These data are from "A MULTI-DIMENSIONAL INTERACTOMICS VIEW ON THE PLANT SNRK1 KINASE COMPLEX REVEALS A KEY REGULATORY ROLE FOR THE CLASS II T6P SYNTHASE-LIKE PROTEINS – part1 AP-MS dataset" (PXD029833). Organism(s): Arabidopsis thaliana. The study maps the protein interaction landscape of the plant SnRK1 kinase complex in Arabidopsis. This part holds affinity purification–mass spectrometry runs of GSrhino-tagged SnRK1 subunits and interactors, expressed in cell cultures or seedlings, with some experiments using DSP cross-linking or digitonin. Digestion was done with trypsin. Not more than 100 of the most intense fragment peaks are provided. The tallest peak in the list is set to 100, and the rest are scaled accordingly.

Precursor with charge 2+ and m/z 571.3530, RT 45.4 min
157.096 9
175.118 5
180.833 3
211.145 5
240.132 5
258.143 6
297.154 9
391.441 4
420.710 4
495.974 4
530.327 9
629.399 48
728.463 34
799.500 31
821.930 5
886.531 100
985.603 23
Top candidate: GVVSAVVELLR - near certain, 99%
Mods: none; Chemical formula: C51H92N14O15; Calculated monoisotopic mass: 1140.6867 Da; Precursor mass error: +4.2 ppm; Share of listed intensity explained: 89%; Cleavages seen: 7 of 10; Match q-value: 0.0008
Labelled peaks: 886.53 is y8 | 629.40 is y5 | 728.46 is y6 | 799.50 is y7 | 985.60 is y9 | 157.10 is b2 | 530.33 is y4 | 258.14 is int(VSA) | 175.12 is y1 | 240.13 is int(VSA-H2O)